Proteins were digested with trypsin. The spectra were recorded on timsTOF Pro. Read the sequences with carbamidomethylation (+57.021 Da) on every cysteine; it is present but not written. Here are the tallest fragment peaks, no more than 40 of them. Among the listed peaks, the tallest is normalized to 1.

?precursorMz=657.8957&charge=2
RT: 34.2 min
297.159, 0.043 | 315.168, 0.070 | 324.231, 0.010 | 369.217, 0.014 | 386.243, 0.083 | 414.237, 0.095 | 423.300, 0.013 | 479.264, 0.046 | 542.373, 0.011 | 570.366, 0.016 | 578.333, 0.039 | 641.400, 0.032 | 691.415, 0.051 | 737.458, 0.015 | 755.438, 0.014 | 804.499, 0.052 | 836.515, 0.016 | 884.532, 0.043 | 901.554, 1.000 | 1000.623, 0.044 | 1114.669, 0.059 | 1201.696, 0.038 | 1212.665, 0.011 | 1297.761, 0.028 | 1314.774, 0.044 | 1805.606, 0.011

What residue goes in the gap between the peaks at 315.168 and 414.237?
The separation is 99.069, consistent with valine (V) at residue mass 99.068.

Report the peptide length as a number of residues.
Residue count: 12.

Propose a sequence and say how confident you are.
{"LSNVPILVFANK": "99%"}

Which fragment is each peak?
- b3-H2O, 297.159
- b3, 315.168
- int(PIL), 324.231
- a4, 386.243
- b4, 414.237
- int(VPIL), 423.300
- y4, 479.264
- int(PILVF), 570.366
- y5, 578.333
- int(PILVFA), 641.400
- y6, 691.415
- b7, 737.458
- y7, 804.499
- y8-NH3, 884.532
- y8, 901.554
- y9, 1000.623
- y10, 1114.669
- y11, 1201.696

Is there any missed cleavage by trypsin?
Missed sites: 0.

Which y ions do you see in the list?
y4, y5, y6, y7, y8, y9, y10 and y11.

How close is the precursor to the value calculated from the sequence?
The calculated m/z equals 657.8926; accordingly, the error equals +4.7 ppm.